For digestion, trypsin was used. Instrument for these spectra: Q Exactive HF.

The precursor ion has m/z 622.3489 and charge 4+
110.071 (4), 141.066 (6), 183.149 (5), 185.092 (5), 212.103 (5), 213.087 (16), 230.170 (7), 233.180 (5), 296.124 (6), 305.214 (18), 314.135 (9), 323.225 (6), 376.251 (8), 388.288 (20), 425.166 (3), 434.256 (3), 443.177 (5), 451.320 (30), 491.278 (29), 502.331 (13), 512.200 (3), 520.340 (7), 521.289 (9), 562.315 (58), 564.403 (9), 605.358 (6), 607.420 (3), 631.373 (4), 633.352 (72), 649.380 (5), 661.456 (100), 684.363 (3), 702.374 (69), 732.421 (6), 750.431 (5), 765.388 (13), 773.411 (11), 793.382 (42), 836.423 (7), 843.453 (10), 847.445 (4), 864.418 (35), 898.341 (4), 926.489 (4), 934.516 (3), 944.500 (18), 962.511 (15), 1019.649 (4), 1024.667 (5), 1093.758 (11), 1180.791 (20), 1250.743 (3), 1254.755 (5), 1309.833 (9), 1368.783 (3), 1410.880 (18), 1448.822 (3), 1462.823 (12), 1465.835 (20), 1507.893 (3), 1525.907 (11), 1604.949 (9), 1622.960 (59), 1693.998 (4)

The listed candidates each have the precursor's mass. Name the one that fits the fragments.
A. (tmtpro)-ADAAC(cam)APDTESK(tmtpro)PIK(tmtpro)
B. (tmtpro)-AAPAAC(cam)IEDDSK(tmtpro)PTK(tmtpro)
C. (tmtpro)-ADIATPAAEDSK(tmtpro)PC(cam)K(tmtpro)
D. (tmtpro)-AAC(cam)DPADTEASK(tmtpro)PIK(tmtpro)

(tmtpro)-ADAAC(cam)APDTESK(tmtpro)PIK(tmtpro), labeled A. Ion matches (b and y): 16 for A, 2 for B, 3 for C and 6 for D.

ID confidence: high, 99%
Explained peaks:
* 185.092 = internal-PD-CO
* 213.087 = internal-PD
* 296.124 = internal-PDT-H2O
* 305.214 = intact tag
* 314.135 = internal-PDT
* 376.251 = b1
* 443.177 = internal-PDTE
* 451.320 = y1
* 491.278 = b2
* 502.331 = internal-SK(tmtpro)-H2O
* 520.340 = internal-SK(tmtpro)
* 562.315 = b3
* 564.403 = y2
* 605.358 = a4
* 631.373 = internal-ESK(tmtpro)-H2O
* 633.352 = b4
* 649.380 = internal-ESK(tmtpro)
* 661.456 = y3
* 750.431 = internal-TESK(tmtpro)
* 765.388 = a5
* 793.382 = b5
* 836.423 = a6
* 864.418 = b6
* 962.511 = internal-PDTESK(tmtpro)
* 1093.758 = y4
* 1180.791 = y5
* 1309.833 = y6
* 1410.880 = y7
* 1507.893 = y8-H2O
* 1525.907 = y8
* 1604.949 = y9-H2O
* 1622.960 = y9
* 1693.998 = y10